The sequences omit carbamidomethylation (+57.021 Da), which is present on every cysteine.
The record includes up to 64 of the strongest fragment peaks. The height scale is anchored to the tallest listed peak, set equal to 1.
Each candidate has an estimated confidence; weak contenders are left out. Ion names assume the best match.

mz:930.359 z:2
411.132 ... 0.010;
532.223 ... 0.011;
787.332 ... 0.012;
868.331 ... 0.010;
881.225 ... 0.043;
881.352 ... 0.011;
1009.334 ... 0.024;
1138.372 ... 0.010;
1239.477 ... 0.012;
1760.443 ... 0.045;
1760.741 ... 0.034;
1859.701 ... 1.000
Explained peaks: y6+ at 1009.334, y7+ at 1138.372, precursor-H3PO4++ at 881.352, precursor+ at 1859.701
Putative peptide: VQYTETEPY(+79.97)HNY(+79.97)R
Posterior probability: 60%
Neutral mass: 1858.703 Da

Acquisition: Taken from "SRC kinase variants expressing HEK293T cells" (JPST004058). Biological source: Homo sapiens. Recorded for this sample: strain: HEK293T; material: cell lysate; extract: TiO2 phosphopeptide enrichment. Peptides were produced with trypsin as the protease.